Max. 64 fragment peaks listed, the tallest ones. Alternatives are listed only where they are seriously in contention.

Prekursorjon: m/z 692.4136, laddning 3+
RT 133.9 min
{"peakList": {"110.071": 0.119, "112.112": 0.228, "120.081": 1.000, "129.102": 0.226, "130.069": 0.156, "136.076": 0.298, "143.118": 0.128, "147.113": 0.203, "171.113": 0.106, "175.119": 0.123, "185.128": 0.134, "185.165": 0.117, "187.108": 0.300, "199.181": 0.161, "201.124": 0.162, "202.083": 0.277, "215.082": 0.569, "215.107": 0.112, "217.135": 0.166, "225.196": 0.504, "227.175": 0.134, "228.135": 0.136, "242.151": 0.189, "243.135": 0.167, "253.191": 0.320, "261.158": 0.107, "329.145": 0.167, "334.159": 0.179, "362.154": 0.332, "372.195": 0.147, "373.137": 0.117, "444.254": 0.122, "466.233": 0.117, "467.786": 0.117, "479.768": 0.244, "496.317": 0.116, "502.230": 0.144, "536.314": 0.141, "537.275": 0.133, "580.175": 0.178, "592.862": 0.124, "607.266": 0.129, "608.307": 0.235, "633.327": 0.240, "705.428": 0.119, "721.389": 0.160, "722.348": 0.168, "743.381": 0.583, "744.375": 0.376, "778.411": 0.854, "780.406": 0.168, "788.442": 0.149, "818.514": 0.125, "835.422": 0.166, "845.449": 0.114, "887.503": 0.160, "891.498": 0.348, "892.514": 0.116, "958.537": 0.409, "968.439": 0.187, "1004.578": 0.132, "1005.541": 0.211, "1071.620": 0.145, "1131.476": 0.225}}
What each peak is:
- 147.11: y1
- 466.23: y4
- 537.28: y5
- 608.31: y6
- 721.39: y7
- 778.41: y8
- 891.50: y9
- 1004.58: y10
- 185.13: b2
- 887.50: b9
- 958.54: b10
- 1071.62: b11
- 129.10: y1-H2O
- 242.15: internal-GLA
- 120.08: Imm-F
Candidates, best first: {"IAAQGFTVVAILLGLAASTMK": "90%"}
Formula: C95H163N23O26S
Precursor mass error: +15.9 ppm
Share of listed intensity explained: 32%
Backbone bonds with an ion: 11 of 20
Measured neutral mass: 2074.219 Da

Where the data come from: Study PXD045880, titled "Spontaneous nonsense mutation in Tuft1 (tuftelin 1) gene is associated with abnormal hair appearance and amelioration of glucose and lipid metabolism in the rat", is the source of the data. The biological material was derived from Rattus norvegicus. Digestion of the proteins employed trypsin. The spectra come from Orbitrap Exploris 480, and fragmentation was by HCD.